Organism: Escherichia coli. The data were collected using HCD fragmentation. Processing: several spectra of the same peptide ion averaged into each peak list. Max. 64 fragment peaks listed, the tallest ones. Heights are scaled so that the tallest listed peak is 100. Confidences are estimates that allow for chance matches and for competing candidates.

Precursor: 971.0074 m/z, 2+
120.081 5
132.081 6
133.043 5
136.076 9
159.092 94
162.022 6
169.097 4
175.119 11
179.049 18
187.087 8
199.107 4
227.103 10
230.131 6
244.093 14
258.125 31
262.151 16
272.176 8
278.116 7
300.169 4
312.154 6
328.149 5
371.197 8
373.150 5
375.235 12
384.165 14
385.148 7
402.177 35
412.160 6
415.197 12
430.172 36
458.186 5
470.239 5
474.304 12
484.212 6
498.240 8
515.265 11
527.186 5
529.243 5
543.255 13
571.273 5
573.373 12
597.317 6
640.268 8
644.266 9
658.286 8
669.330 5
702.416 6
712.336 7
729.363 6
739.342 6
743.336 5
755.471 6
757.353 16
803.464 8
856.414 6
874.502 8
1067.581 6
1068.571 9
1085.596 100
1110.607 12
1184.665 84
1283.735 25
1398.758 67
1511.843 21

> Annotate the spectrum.
| m/z | ion |
|---|---|
| 175.119 | y1 +R |
| 262.151 | y2 +S |
| 375.235 | y3 +I |
| 474.304 | y4 +V |
| 573.373 | y5 +V |
| 702.416 | y6 +E |
| 803.464 | y7 +T |
| 874.502 | y8 +A |
| 1085.596 | y10 +NP |
| 1184.665 | y11 +V |
| 1283.735 | y12 +V |
| 1398.758 | y13 +D |
| 1511.843 | y14 +I |
| 244.093 | b3 +GDA |
| 430.172 | b4 +W |
| 543.255 | b5 +I |
| 658.286 | b6 +D |
| 757.353 | b7 +V |
| 856.414 | b8 +V |
| 1067.581 | y10-18 |
| 1068.571 | y10-17 |
| 412.160 | b4-18 |
| 640.268 | b6-18 |
| 739.342 | b7-18 |
| 402.177 | a4 |
| 515.265 | a5 |
| 729.363 | a7 |
| 169.097 | int. PA |
| 230.131 | int. AW-28 |
| 258.125 | int. AW |
| 272.176 | int. WI-28 |
| 300.169 | int. WI |
| 373.150 | int. DAW |
| 415.197 | int. WID |
| 597.317 | int. PATEVV |
| 159.092 | imm(W) |

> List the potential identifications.
GDAWIDVVNPATEVVISR [0.99]

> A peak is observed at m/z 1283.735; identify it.
The ion y12 gives the peak at m/z 1283.735; it corresponds to the last 12 residues (VVNPATEVVISR), charge 1+.

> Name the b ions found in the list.
b3, b4, b5, b6, b7 and b8.

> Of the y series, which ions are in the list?
y1, y2, y3, y4, y5, y6, y7, y8, y10, y11, y12, y13 and y14.

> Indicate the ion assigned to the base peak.
The ion observed at m/z 1085.596 is y10. It represents the last 10 residues (NPATEVVISR), charge 1+.